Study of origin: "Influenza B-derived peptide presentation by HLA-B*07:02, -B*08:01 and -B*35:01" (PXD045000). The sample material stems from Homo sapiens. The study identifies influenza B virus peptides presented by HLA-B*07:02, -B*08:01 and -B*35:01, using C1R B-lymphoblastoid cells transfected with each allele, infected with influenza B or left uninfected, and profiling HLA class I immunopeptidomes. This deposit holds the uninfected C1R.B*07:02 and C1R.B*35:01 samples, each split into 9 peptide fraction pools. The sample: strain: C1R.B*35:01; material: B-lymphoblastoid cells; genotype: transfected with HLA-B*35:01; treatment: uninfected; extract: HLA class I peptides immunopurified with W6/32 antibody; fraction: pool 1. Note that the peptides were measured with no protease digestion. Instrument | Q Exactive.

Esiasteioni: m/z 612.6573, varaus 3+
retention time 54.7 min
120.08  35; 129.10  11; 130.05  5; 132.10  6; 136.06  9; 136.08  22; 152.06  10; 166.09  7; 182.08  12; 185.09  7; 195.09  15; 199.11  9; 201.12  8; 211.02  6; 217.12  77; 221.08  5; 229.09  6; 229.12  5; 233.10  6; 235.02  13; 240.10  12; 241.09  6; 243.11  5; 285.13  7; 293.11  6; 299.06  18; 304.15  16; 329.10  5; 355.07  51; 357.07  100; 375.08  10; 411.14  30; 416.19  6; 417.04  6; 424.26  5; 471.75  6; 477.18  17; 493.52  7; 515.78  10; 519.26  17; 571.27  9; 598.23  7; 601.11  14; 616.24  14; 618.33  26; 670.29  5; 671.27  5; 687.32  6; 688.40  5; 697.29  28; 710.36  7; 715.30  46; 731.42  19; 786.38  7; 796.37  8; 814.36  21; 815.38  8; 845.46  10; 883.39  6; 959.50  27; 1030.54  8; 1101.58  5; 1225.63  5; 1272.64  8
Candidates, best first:
1) GHPNIVINNAAGNFISPT, very high
Modified residues: none | Precursor error: +9.5 ppm | Intensity explained: 33% | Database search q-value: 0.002 | Taxon: Homo sapiens | Precursor neutral mass: 1834.950 Da | Order not shown by the fragments: G1-H2, P3-I5, G12-N13, P17-T18
Peak annotations:
ion	m/z
y2 +PT	217.12
y3 +S	304.15
b2 +GH	195.09
b5 +PNI	519.26
b6 +V	618.33
b7 +I	731.42
b8 +N	845.46
b9 +N	959.50
b10 +A	1030.54
b10++	515.78
b11 +A	1101.58
b13 +GN	1272.64
b14++ +F	710.36
y2-H2O	199.11
b9-NH3++	471.75
AGN internal	243.11
PNIV internal	424.26
imm. F	120.08